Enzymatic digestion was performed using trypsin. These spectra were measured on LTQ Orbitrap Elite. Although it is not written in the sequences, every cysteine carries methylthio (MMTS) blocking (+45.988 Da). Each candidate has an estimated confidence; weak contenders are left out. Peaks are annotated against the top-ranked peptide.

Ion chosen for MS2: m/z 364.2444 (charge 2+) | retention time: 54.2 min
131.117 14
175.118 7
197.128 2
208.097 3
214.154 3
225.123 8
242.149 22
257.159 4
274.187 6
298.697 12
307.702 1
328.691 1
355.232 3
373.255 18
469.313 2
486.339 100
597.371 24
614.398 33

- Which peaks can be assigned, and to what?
  y1 = 175.118, y2 = 274.187, y3 = 373.255, y6 = 614.398, y6^2 = 307.702, b4 = 355.232, y2-17 = 257.159, y6-17 = 597.371, internal VAA = 242.149

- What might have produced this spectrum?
  LVAAVVR
Match probability: 0.98
Other candidates: nothing close

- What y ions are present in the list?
  y1, y2, y3 and y6.